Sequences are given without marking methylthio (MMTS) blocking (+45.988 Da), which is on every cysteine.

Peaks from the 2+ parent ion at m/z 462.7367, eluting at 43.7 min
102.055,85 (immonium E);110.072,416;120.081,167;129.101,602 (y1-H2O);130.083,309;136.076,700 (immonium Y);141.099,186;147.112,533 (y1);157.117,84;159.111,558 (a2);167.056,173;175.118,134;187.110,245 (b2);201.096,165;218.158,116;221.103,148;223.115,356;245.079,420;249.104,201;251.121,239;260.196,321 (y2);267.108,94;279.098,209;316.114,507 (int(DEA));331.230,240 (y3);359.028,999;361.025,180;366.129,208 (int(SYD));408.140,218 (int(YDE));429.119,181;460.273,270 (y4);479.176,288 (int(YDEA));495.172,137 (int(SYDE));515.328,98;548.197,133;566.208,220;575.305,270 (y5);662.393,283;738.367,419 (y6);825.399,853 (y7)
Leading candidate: VSYDEAIK
Assignment confidence: 99%
Close rivals: n/a
PTMs: none | Molecular formula: C41H65N9O15 | Theoretical neutral mass: 923.4600 Da | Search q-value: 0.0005 | Stretches of unproven order: none

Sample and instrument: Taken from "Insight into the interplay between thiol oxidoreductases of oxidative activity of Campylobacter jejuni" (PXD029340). The specimen is from Campylobacter jejuni subsp. jejuni 81116. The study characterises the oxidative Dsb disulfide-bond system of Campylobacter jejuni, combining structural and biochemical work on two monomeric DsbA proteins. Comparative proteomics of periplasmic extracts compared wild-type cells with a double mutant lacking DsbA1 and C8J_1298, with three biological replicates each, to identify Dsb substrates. Recorded for this sample: strain: 81116; genome: CP000814; material: cells; extract: periplasmic proteins (osmotic shock, TCA precipitation); medium: BHI with 5% fetal bovine serum; time: 16-18 h; setting: microaerobic, 37 °C. The proteins were cleaved with trypsin. The instrument used was Q Exactive.